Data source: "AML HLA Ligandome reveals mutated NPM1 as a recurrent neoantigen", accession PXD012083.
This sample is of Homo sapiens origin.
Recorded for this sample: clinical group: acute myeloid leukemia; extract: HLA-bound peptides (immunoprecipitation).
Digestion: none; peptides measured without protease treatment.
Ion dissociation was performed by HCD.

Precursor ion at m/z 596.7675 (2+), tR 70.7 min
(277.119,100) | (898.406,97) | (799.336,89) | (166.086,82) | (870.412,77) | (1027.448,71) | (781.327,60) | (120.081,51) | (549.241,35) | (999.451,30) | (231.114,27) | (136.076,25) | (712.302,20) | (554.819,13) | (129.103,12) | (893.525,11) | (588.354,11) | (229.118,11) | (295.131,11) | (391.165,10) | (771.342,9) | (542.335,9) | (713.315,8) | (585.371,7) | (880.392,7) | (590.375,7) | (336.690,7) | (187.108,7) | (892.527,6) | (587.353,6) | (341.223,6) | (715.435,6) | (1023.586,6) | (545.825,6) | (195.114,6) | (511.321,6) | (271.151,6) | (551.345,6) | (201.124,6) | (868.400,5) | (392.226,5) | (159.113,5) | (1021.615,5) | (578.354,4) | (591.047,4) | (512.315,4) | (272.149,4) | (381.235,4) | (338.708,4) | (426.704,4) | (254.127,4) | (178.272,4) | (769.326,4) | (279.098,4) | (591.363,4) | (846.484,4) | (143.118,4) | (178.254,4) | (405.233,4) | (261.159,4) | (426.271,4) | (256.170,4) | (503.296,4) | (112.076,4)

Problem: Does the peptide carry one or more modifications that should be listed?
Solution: None.

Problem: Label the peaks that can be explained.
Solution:
y1 +F 166.086
y2 +E 295.131
b2 +NR 271.151
b4 +YD 549.241
b5 +Y 712.302
b6 +S 799.336
b7 +V 898.406
b8 +E 1027.448
y2-H2O 277.119
b2-NH3 254.127
b6-H2O 781.327
b6-H2O 2+ 391.165
b7-H2O 880.392
a6 771.342
a7 870.412
a8 999.451
SV-CO internal 159.113
SV internal 187.108
VE-CO internal 201.124
VE internal 229.118
YD internal 279.098
F immonium 120.081
Y immonium 136.076

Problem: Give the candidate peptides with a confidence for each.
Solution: NRYDYSVEF [confident, 99%]

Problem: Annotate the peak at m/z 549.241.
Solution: m/z 549.241 is labelled b4, which refers to the first 4 residues (NRYD), charge 1+.

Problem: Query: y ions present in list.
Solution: y1 and y2.